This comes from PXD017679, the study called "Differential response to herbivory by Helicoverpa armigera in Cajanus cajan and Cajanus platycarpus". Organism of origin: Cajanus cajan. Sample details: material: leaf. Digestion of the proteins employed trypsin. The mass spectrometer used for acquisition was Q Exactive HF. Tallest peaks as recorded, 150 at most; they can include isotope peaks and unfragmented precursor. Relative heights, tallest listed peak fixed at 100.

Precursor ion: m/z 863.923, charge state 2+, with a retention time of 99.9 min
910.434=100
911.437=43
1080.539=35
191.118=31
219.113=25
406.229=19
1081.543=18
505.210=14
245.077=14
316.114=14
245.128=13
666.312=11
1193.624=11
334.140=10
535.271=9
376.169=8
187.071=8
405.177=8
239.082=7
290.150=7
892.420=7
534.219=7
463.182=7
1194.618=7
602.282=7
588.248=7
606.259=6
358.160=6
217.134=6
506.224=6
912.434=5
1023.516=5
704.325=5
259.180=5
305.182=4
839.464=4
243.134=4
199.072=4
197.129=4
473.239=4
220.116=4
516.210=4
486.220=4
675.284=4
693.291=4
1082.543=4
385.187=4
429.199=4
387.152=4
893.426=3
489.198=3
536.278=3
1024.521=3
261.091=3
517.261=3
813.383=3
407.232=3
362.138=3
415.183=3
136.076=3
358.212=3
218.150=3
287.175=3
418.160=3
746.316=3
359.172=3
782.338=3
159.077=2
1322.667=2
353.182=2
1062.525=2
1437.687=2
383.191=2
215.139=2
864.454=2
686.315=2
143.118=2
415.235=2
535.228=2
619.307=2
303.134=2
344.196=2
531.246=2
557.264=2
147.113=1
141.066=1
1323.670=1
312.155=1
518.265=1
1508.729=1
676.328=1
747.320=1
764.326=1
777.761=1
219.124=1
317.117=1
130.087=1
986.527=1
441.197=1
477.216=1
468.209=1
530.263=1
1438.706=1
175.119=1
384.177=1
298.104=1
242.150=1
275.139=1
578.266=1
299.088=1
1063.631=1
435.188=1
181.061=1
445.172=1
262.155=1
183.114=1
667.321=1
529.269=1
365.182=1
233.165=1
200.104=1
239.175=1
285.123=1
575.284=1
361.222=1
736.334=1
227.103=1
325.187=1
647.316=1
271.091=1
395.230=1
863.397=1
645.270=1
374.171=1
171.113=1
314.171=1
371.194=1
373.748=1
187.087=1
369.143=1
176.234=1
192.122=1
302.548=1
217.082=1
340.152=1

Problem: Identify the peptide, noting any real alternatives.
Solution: AFADEIGIPFMETSAK (99%)

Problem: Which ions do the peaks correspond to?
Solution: y_8 910.434, y_8 isotope 911.437, y_10 1080.539, a_2 191.118, b_2 219.113, y_4 406.229, y_10 isotope 1081.543, PFME internal 505.210, DE internal 245.077, ADE internal 316.114, PF internal 245.128, y_6 666.312, y_11 1193.624, FAD internal 334.140, y_5 535.271, PFM internal 376.169, AD internal 187.071, b_4 405.177, b_3 290.150, y_8-H2O 892.420, b_5 534.219, FADE internal 463.182, y_11 isotope 1194.618, PFMET internal 606.259, DEI internal 358.160, PF-CO internal 217.134, a_5 506.224, y_8 2nd isotope 912.434, y_9 1023.516, b_7 704.325, y_3 305.182, EI internal 243.134, b_2 isotope 220.116, b_5-H2O 516.210, PFMETS internal 693.291, y_10 2nd isotope 1082.543, ADEI internal 429.199, y_8-H2O isotope 893.426, y_5 isotope 536.278, y_9 isotope 1024.521, ME internal 261.091, y_5-H2O 517.261, y_7 813.383, y_4 isotope 407.232, MET internal 362.138, DEIG internal 415.183, IPF internal 358.212, y_2 218.150, y_3-H2O 287.175, SA internal 159.077, y_12 1322.667, y_10-H2O 1062.525, y_13 1437.687, EI-CO internal 215.139, b_7-H2O 686.315, IG-CO internal 143.118, GIPF internal 415.235, y_1 147.113, SA-H2O internal 141.066, y_12 isotope 1323.670, y_5-H2O isotope 518.265, y_14 1508.729, a_7 676.328, ADE internal isotope 317.117, y_1-NH3 130.087, ADE-H2O internal 298.104, a_3 262.155, y_6 isotope 667.321, IG internal 171.113, a_2 isotope 192.122, DE-CO internal 217.082, DEI-H2O internal 340.152

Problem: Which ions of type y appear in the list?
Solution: y1, y2, y3, y4, y5, y6, y7, y8, y9, y10, y11, y12, y13 and y14.

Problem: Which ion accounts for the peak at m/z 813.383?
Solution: At m/z 813.383: y_7, corresponding to the last 7 residues (FMETSAK), charge 1+.